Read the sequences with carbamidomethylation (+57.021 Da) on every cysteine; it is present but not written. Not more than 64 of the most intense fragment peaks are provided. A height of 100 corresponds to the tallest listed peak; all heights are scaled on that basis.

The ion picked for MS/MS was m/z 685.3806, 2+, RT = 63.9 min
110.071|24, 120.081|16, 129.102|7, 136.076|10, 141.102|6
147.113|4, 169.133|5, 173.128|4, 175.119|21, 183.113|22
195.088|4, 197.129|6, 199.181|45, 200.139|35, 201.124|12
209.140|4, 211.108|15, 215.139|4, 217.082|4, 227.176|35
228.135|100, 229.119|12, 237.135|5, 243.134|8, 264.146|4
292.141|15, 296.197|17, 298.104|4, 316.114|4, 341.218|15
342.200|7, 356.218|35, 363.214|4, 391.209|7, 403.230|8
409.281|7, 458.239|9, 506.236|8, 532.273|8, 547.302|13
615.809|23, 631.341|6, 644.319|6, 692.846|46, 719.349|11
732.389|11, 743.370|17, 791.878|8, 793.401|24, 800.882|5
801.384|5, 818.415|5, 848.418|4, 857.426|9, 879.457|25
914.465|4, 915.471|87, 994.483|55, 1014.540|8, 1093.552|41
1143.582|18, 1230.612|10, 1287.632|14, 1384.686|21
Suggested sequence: IIEVPVGDAMIGR (confidence 99%)
Mods: none; Formula: C60H104N16O18S; Bond coverage: 7 of 12; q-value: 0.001; Precursor neutral mass: 1368.747 Da; Stretches of unproven order: G7-D8, A9-G12
Explained peaks:
mz,ion
175.119,y1
199.181,a2
227.176,b2
296.197,internal-VPV
342.200,internal-IEV
356.218,b3
458.239,y9++
547.302,y5
644.319,y6-H2O
719.349,y7
801.384,y8-NH3
818.415,y8
915.471,y9
1014.540,y10
1143.582,y11
Looks chimeric with: INIIDTPGHVDFTVEVER [z=3] - b2 228.135, b3 341.218, y3 403.230, y4 532.273, y5 631.341, y6 732.389, y7 879.457, y8 994.483, y9 1093.552, y10 1230.612, y11 1287.632, y12 1384.686

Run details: Proteins were cut into peptides with trypsin. The measurements used Orbitrap Exploris 480 as the mass spectrometer and HCD for fragmentation.